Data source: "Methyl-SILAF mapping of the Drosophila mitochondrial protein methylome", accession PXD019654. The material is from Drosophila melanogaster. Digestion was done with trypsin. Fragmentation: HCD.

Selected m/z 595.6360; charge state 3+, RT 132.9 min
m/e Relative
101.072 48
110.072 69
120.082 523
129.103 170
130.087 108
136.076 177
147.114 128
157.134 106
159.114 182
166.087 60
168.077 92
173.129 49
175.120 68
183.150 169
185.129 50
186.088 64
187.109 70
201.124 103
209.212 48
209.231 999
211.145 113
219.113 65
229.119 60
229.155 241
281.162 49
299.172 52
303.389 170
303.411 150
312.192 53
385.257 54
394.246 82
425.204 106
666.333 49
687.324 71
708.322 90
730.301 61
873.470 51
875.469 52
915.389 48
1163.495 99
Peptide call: QGLLPLTFANPADYDK, carrying a sodium ion in place of a proton (+21.982 Da) at an undetermined site [0.90]
Measured neutral mass: 1783.886 Da
Ion assignments:
101.072 a(1)
120.082 imm. F
129.103 y(1)-H2O
130.087 y(1)-NH3
136.076 imm. Y
147.114 y(1)
168.077 b(2)-H2O
186.088 b(2)
281.162 b(3)-H2O
299.172 b(3)
312.192 internal PLT
394.246 b(4)-H2O
425.204 y(3)
687.324 y(12)^2+
730.301 y(6)
915.389 y(8)
1163.495 y(10)